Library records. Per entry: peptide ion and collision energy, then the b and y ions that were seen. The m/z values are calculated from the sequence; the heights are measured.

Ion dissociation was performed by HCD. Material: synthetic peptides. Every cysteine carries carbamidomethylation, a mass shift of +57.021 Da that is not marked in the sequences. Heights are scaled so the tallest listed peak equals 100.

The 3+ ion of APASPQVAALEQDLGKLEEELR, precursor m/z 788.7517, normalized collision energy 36
• '169.097','100.0' = b2
• '973.531','68.9' = y8
• '788.415','58.3' = y6
• '288.203','47.4' = y2
• '1086.615','42.0' = y9
• '675.331','37.3' = y5
• '327.166','37.1' = b4
• '240.134','34.8' = b3
• '1201.642','30.1' = y10
• '1458.743','29.2' = y12
• '857.455','25.8' = y15++
• '546.288','25.6' = y4
• '1329.701','24.0' = y11
• '175.119','21.7' = y1
• '1019.544','21.5' = y18++
• '1571.828','19.1' = y13
• '1642.865','17.2' = y14
• '906.989','17.1' = y16++
• '417.246','16.7' = y3
• '1713.902','16.2' = y15
• '916.510','15.0' = y7
• '821.936','13.9' = y14++
• '786.417','13.2' = y13++
• '722.383','10.9' = b8
• '651.346','10.8' = b7
• '729.875','9.1' = y12++
• '793.420','9.1' = b9
• '543.811','7.7' = y9++
• '487.269','6.8' = y8++
• '971.018','5.4' = y17++
• '906.504','5.3' = b10
• '1812.970','5.1' = y16
• '665.354','5.0' = y11++
• '458.759','4.9' = y7++
• '552.278','4.7' = b6
• '1063.060','4.6' = y19++
• '601.325','3.7' = y10++
• '1098.579','2.7' = y20++
• '1278.632','2.0' = b13
• '1035.547','1.9' = b11
• '424.219','1.1' = b5

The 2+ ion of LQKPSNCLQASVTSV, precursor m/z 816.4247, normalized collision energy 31
• '242.150','100.0' = b2
• '205.118','69.6' = y2
• '828.403','45.0' = b7
• '306.166','44.6' = y3
• '941.487','32.3' = b8
• '1326.683','28.0' = b12
• '535.277','27.2' = b9++
• '1227.615','25.5' = b11
• '1069.546','24.3' = b9
• '614.311','23.5' = b11++
• '1140.583','23.0' = b10
• '1390.699','14.8' = y13
• '570.795','13.1' = b10++
• '370.245','10.9' = b3
• '471.247','10.9' = b8++
• '118.086','9.5' = y1
• '1262.604','8.9' = y12
• '414.705','7.5' = b7++
• '1427.731','6.7' = b13
• '563.304','5.6' = y6
• '554.330','5.0' = b5
• '492.266','4.7' = y5
• '714.369','4.4' = b13++
• '405.234','4.4' = y4
• '668.373','4.1' = b6

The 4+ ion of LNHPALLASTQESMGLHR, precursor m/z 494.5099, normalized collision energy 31
• '646.367','100.0' = b6
• '700.356','67.4' = y6
• '829.398','59.1' = y7
• '482.283','58.5' = y4
• '533.283','41.5' = b5
• '573.272','36.3' = y10++
• '365.193','35.5' = b3
• '759.451','30.8' = b7
• '312.178','30.8' = y2
• '613.324','29.3' = y5
• '529.756','25.6' = y9++
• '608.791','24.8' = y11++
• '175.119','23.2' = y1
• '957.457','21.1' = y8
• '479.232','14.3' = y8++
• '406.196','10.6' = y11+++
• '425.262','8.7' = y3
• '462.246','8.4' = b4
• '350.682','6.5' = y6++
• '415.203','5.6' = y7++
• '1058.505','5.1' = y9
• '665.333','4.9' = y12++
• '323.687','4.5' = b6++
• '267.145','4.0' = b5++
• '241.645','3.8' = y4++
• '353.506','3.8' = y9+++
• '380.229','3.4' = b7++
• '1145.537','3.1' = y10
• '874.449','3.0' = y16++
• '307.166','2.6' = y5++
• '228.134','2.3' = b2
• '319.824','1.6' = y8+++
• '917.520','1.5' = b9

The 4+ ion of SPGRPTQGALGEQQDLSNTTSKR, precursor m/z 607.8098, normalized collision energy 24
• '732.358','100.0' = y13++
• '748.716','53.7' = y21+++
• '426.720','50.1' = b9++
• '788.900','43.7' = y14++
• '483.262','36.0' = b10++
• '526.269','22.4' = y14+++
• '852.929','22.3' = y16++
• '781.395','18.4' = b8
• '852.432','16.8' = b9
• '639.326','15.3' = y11++
• '362.690','14.6' = b7++
• '703.847','12.3' = y12++
• '781.067','12.0' = y22+++
• '391.201','11.7' = b8++
• '575.297','10.5' = y10++
• '576.294','10.3' = b12++
• '511.773','9.6' = b11++
• '704.352','9.2' = b14++
• '185.092','8.4' = b2
• '724.374','7.6' = b7
• '793.416','6.6' = y7
• '511.267','6.3' = y9++
• '640.323','6.2' = b13++
• '824.418','5.7' = y15++
• '488.574','5.6' = y13+++
• '761.866','4.8' = b15++
• '453.754','4.5' = y8++
• '398.215','4.5' = b4
• '965.516','3.9' = b10
• '677.675','3.7' = y19+++
• '706.384','3.2' = y6
• '397.212','2.8' = y7++
• '596.315','2.7' = b6
• '426.553','2.6' = y11+++
• '549.948','2.6' = y15+++
• '568.955','2.4' = y16+++
• '906.500','2.3' = y8
• '592.341','2.1' = y5
• '1021.527','2.1' = y9
• '175.119','1.9' = y1
• '491.294','1.8' = y4
• '298.661','1.8' = b6++
• '1022.538','1.7' = b11
• '469.567','1.5' = y12+++
• '611.641','1.4' = y17+++
• '390.246','1.4' = y3
• '916.958','1.0' = y17++
• '1151.580','0.9' = b12
• '1149.586','0.9' = y10
• '729.709','0.7' = y20+++
• '818.408','0.7' = b16++
• '383.867','0.5' = y10+++
• '199.611','0.4' = b4++
• '246.150','0.4' = y4++
• '242.114','0.4' = b3
• '296.674','0.4' = y5++

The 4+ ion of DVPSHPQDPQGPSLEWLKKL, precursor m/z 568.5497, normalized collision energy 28
• '686.365','100.0' = y18+++
• '698.403','16.9' = y12++
• '215.103','13.0' = b2
• '868.473','9.2' = y15++
• '585.848','6.5' = y10++
• '625.004','5.3' = y16+++
• '557.337','5.0' = y9++
• '465.938','3.4' = y12+++
• '654.014','2.9' = y17+++
• '132.102','2.8' = y1
• '260.197','2.7' = y2
• '579.317','2.5' = y15+++
• '388.292','1.8' = y3
• '816.498','1.6' = y6
• '1170.688','1.3' = y10
• '755.917','0.8' = y13++
• '501.376','0.8' = y4
• '649.877','0.7' = y11++
• '1113.667','0.6' = y9
• '344.231','0.6' = y5++
• '465.295','0.6' = y7++
• '312.155','0.4' = b3

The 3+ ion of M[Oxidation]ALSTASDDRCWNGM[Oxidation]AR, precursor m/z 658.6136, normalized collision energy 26
• '821.839','100.0' = y14++
• '878.380','57.8' = y15++
• '219.080','32.5' = b2
• '332.164','29.6' = b3
• '778.322','27.2' = y13++
• '727.799','19.1' = y12++
• '591.251','12.8' = y9++
• '913.899','12.3' = y16++
• '692.280','11.6' = y11++
• '419.196','3.8' = b4
• '533.737','3.8' = y8++
• '648.764','3.0' = y10++
• '564.256','1.0' = y5
• '750.335','0.9' = y6
• '175.119','0.9' = y1

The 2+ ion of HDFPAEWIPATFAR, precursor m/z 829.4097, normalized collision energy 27
• '1258.658','100.0' = y11
• '253.093','85.4' = b2
• '400.162','78.3' = b3
• '662.362','58.5' = y6
• '1405.726','36.1' = y12
• '961.525','25.2' = y8
• '996.457','23.3' = b8
• '703.367','20.6' = y12++
• '775.446','20.3' = y7
• '1520.753','14.2' = y13
• '697.294','11.8' = b6
• '1161.605','11.5' = y10
• '1090.568','10.8' = y9
• '883.373','8.7' = b7
• '568.251','7.6' = b5
• '629.833','7.5' = y11++
• '175.119','6.9' = y1
• '393.224','3.1' = y3
• '494.272','3.0' = y4
• '497.214','2.8' = b4
• '1412.663','2.7' = b12
• '1483.700','2.7' = b13
• '246.156','2.6' = y2
• '565.309','2.6' = y5

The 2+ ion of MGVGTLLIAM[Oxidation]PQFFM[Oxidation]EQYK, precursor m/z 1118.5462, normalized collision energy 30
• '1233.561','100.0' = y9
• '1451.633','32.7' = y11
• '672.375','25.7' = b7
• '1008.450','21.8' = y7
• '714.313','20.7' = y5
• '861.381','20.1' = y6
• '559.291','19.9' = b6
• '567.277','16.7' = y4
• '1380.596','16.7' = y10
• '1564.717','13.8' = y12
• '310.176','12.7' = y2
• '446.207','11.0' = b5
• '189.069','10.5' = b2
• '856.496','8.5' = b9
• '1677.802','8.1' = y13
• '785.459','7.9' = b8
• '617.284','4.3' = y9++
• '1003.531','3.9' = b10
• '288.138','3.5' = b3
• '1136.508','3.4' = y8
• '438.235','3.3' = y3
• '147.113','2.9' = y1
• '345.159','2.6' = b4

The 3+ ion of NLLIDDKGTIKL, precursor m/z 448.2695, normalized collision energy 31
• '889.499','100.0' = y8
• '501.795','72.9' = y9++
• '445.253','49.6' = y8++
• '260.197','45.7' = y2
• '387.740','41.3' = y7++
• '531.350','30.6' = y5
• '132.102','29.1' = y1
• '1002.583','29.0' = y9
• '228.134','28.1' = b2
• '558.337','25.0' = y10++
• '774.472','21.6' = y7
• '341.218','19.9' = b3
• '659.445','18.1' = y6